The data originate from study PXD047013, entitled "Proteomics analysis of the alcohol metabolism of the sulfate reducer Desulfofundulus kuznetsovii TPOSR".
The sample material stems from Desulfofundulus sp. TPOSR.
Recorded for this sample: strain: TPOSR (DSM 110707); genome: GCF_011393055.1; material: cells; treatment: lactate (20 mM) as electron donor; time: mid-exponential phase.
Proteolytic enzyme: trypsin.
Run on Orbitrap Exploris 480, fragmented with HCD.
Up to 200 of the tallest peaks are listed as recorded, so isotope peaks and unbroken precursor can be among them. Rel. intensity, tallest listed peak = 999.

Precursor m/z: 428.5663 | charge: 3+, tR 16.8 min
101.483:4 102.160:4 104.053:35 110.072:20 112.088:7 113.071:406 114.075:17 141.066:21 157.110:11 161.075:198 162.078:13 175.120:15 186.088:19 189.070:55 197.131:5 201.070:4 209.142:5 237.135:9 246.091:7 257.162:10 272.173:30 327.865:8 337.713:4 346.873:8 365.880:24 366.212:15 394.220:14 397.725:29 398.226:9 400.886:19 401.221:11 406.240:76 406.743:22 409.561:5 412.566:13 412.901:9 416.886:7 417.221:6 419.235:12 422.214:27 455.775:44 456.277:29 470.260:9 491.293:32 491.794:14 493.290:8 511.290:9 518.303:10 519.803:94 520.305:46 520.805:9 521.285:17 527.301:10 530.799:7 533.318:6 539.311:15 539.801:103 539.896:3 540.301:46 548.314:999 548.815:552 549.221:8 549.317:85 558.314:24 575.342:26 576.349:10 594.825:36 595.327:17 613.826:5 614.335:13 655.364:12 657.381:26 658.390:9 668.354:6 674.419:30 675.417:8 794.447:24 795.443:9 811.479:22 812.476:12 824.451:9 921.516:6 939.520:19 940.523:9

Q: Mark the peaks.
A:
- y1 +R, 175.12
- y2 +P, 272.17
- y4 +FR, 575.34
- y5 +V, 674.42
- y5 2+, 337.71
- y6 +H, 811.48
- y6 2+, 406.24
- y7 2+ +V, 455.78
- y8 2+ +A, 491.29
- y9 2+ +G, 519.80
- y9 3+, 346.87
- y10 2+ +G, 548.31
- y10 3+, 365.88
- y11 3+ +M, 409.56
- b2 +GM, 189.07
- b3 +G, 246.09
- y1-H2O, 157.11
- y4-NH3, 558.31
- y5-NH3, 657.38
- y6-NH3, 794.45
- y6-NH3 2+, 397.73
- y9-NH3 2+, 511.29
- y10-NH3 2+, 539.80
- a2, 161.08
- int GGA, 186.09
- int VH-CO, 209.14
- int VH, 237.14
- M immonium, 104.05
- H immonium, 110.07
- R-NH3 immonium, 112.09
- a2 M+1, 162.08
- y10 3+ M+1, 366.21
- y6-NH3 2+ M+1, 398.23
- y6 2+ M+1, 406.74
- y7 2+ M+1, 456.28
- y8 2+ M+1, 491.79
- y9 2+ M+1, 520.31
- y9 2+ M+2, 520.81
- y10-NH3 2+ M+1, 540.30
- y10 2+ M+1, 548.82
- y10 2+ M+2, 549.32
- y4 M+1, 576.35
- y5-NH3 M+1, 658.39
- y5 M+1, 675.42
- y6 M+1, 812.48

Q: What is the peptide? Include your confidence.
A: GMGGAVHVFRPR (confidence 99%)